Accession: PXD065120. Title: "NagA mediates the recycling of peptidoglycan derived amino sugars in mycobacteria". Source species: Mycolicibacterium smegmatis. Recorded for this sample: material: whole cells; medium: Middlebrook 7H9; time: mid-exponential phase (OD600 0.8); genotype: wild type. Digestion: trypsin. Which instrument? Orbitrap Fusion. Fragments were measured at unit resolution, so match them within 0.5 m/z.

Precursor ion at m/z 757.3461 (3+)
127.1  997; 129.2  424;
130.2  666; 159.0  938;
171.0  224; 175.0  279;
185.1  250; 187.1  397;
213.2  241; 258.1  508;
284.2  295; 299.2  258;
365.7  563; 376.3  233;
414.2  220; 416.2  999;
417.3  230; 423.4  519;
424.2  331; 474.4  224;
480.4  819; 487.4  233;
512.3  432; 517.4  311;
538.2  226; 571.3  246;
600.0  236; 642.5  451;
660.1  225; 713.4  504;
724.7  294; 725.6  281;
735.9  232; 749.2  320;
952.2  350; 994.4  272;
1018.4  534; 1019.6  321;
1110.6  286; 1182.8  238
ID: VWTNC(cam)YHQYPAHAAFGGYK
Certainty: very likely, 90%
Not ruled out: none
Formula: C106H140N28O27S
Monoisotopic mass: 2269.0163 Da
Matched intensity: 29%
Backbone bonds with an ion: 6 of 18
Peak identities:
127.1  997 ?; 129.2  424 y(1)-18;
130.2  666 ?; 159.0  938 immonium W;
171.0  224 ?; 175.0  279 ?;
185.1  250 ?; 187.1  397 ?;
213.2  241 ?; 258.1  508 a(2);
284.2  295 ?; 299.2  258 ?;
365.7  563 ?; 376.3  233 ?;
414.2  220 ?; 416.2  999 ?;
417.3  230 ?; 423.4  519 ?;
424.2  331 y(4); 474.4  224 ?;
480.4  819 ?; 487.4  233 ?;
512.3  432 ?; 517.4  311 ?;
538.2  226 ?; 571.3  246 y(5);
600.0  236 ?; 642.5  451 y(6);
660.1  225 ?; 713.4  504 y(7);
724.7  294 y(18)(3+); 725.6  281 ?;
735.9  232 ?; 749.2  320 ?;
952.2  350 ?; 994.4  272 ?;
1018.4  534 y(10); 1019.6  321 y(10) M+1;
1110.6  286 ?; 1182.8  238 ?